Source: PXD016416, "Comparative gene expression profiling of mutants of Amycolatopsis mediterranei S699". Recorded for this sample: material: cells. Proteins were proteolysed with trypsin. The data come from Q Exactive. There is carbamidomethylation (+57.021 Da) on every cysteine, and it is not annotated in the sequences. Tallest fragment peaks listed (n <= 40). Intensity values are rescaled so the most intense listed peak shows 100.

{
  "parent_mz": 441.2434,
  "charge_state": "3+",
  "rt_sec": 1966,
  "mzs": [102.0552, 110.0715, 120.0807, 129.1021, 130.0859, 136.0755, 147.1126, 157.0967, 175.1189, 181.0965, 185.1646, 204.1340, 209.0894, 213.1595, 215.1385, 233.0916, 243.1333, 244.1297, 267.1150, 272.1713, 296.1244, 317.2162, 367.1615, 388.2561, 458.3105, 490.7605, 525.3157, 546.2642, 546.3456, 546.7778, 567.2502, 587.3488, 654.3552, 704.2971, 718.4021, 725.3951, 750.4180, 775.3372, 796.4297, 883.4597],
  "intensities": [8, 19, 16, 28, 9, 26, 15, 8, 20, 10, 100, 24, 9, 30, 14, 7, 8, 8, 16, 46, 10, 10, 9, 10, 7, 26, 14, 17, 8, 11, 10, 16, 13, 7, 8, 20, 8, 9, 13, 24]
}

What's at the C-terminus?
Lysine (K).

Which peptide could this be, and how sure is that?
1) VIEPSAAEHALGK (prob. 99%)

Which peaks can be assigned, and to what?
m/z 102.0552: immonium E
m/z 110.0715: immonium H
m/z 129.1021: y1-H2O
m/z 130.0859: y1-NH3
m/z 147.1126: y1
m/z 185.1646: a2
m/z 204.1340: y2
m/z 213.1595: b2
m/z 215.1385: int IE-CO
m/z 243.1333: int IE
m/z 317.2162: y3
m/z 388.2561: y4
m/z 490.7605: y10++
m/z 525.3157: y5
m/z 654.3552: y6
m/z 725.3951: y7
m/z 796.4297: y8
m/z 883.4597: y9

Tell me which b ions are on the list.
b2.